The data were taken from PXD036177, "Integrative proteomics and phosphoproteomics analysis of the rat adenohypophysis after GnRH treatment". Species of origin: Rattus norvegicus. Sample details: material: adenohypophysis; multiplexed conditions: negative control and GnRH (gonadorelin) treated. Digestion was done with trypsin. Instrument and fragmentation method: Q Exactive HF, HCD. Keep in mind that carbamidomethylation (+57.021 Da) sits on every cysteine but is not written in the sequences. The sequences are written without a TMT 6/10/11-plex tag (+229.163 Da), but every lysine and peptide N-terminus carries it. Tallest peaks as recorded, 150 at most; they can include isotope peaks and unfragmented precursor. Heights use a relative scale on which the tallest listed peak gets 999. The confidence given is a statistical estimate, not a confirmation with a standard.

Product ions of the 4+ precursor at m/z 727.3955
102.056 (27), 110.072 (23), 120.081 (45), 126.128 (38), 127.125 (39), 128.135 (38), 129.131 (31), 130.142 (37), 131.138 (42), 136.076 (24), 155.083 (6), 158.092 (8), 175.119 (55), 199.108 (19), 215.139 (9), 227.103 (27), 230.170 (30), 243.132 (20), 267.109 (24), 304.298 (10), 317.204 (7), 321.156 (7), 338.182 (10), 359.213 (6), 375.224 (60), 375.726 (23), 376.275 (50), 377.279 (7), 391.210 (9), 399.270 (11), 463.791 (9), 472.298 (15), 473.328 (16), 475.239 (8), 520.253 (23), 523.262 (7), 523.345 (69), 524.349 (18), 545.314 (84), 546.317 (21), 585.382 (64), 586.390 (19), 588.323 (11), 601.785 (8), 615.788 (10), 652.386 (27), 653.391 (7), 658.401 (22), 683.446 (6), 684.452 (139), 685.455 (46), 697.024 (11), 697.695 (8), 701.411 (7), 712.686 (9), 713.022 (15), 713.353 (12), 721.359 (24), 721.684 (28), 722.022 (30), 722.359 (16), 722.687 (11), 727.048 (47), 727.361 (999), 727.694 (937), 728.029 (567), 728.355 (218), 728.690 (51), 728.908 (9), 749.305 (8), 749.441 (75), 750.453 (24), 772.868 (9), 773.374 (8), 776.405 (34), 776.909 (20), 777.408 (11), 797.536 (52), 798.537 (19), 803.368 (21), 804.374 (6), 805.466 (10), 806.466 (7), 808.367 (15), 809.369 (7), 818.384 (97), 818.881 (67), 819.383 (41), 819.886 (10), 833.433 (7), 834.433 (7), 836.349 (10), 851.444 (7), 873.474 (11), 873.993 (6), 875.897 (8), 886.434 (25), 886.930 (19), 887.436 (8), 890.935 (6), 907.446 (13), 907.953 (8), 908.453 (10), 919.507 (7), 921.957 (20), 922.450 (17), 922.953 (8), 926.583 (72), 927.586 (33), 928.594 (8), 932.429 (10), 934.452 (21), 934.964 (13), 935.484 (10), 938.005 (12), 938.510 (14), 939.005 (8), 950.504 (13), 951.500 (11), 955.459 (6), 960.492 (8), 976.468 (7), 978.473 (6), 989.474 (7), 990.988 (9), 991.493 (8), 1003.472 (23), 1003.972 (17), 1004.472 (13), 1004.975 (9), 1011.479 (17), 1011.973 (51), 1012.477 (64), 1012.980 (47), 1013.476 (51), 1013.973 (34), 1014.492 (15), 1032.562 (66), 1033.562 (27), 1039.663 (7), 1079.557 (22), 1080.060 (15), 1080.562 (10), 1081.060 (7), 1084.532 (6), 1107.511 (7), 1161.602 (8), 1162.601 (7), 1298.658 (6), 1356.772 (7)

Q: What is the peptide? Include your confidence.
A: ELLVIELSDNPGVHEPGEPEFK, almost certain, 99%

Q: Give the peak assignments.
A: 102.056: imm E, 110.072: imm H, 120.081: imm F, 126.128: reporter ion, 127.125: reporter ion, 128.135: reporter ion, 129.131: reporter ion, 130.142: reporter ion, 131.138: reporter ion, 155.083: internal PG, 199.108: internal EP-28, 215.139: internal IE-28, 227.103: internal EP, 230.170: intact tag, 243.132: internal IE, 267.109: internal HE, 359.213: b1, 375.224: y4^2, 375.726: y4^2+i, 376.275: y1, 377.279: y1+i, 391.210: internal PGVH, 472.298: b2, 520.253: internal PGVHE, 523.345: y2, 524.349: y2+i, 585.382: b3, 586.390: b3+i, 652.386: y3, 653.391: y3+i, 684.452: b4, 685.455: b4+i, 749.441: y4, 776.405: y12^2, 776.909: y12^2+i, 777.408: y12^2+2i, 797.536: b5, 798.537: b5+i, 833.433: y13^2, 873.474: b14^2, 890.935: y14^2, 926.583: b6, 927.586: b6+i, 928.594: b6+2i, 934.452: y15^2, 938.005: b15^2, 938.510: b15^2+i, 939.005: b15^2+2i, 990.988: y16^2, 991.493: y16^2+i, 1032.562: y7, 1033.562: y7+i, 1039.663: b7, 1079.557: b18^2, 1080.060: b18^2+i, 1080.562: b18^2+2i, 1081.060: b18^2+3i, 1161.602: y8, 1162.601: y8+i, 1298.658: y9